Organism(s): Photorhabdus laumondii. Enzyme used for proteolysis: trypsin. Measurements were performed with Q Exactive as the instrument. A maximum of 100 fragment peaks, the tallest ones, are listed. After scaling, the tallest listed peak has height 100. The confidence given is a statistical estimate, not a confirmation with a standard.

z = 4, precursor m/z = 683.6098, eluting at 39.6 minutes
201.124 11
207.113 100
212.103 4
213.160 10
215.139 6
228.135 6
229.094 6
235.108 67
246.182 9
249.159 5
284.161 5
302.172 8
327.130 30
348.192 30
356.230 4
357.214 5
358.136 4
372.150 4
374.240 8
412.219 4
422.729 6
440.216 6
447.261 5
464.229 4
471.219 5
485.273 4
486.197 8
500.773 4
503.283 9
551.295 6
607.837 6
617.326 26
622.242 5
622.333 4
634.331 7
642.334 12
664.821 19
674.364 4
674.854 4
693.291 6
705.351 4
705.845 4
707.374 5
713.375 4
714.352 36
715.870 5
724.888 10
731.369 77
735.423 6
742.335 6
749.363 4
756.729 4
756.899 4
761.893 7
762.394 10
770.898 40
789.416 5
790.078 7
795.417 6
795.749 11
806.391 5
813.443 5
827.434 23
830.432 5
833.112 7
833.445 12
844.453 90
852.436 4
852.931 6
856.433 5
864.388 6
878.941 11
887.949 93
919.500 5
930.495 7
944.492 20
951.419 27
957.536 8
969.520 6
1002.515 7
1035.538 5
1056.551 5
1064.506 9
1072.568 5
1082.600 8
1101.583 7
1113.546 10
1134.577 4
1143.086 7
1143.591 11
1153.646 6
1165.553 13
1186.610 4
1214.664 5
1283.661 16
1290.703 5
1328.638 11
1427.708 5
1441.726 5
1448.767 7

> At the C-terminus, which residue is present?
K, lysine.

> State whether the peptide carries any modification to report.
None to report.

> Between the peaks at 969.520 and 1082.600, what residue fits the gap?
The interval measures 113.080 and matches leucine or isoleucine (L/I), residue mass 113.084.

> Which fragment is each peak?
y2 +VK 246.182; y3 +Q 374.240; y4 +E 503.283; y5 +N 617.326; y6 +N 731.369; y7 +L 844.453; y7 2+ 422.729; y8 +I 957.536; y9 +D 1072.568; y10 +N 1186.610; y11 +P 1283.661; y11 2+ 642.334; y13 +GT 1441.726; y19 2+ 1035.538; y21 2+ +SQ 1143.086; y21 3+ 762.394; y22 3+ +V 795.417; y23 3+ +I 833.112; b2 +AY 235.108; b3 +I 348.192; b4 +V 447.261; b8 856.433; b9 +L 969.520; b10 +I 1082.600; b11 +A 1153.646; b12 +H 1290.703; b13 2+ +G 674.364; b14 +T 1448.767; b14 2+ 724.888; b16 2+ +PN 830.432; b17 2+ +D 887.949; b18 2+ +I 944.492; y3-H2O 356.230; y3-NH3 357.214; y4-H2O 485.273; y7-NH3 827.434; y21-NH3 2+ 1134.577; b17-H2O 2+ 878.941; a2 207.113; internal PN 212.103; internal IV 213.160; internal LN 228.135; internal NN 229.094; internal PND 327.130; internal NNE 358.136; internal NEQ 372.150; internal PNDI 440.216; internal LNNE 471.219; internal NNEQ 486.197; b13 2+ isotope 674.854; y22 3+ isotope 795.749; y23 3+ isotope 833.445; y21 2+ isotope 1143.591

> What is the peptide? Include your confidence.
AYIVSQGHLIAHGTPNDILNNEQVK
Reliability: 0.99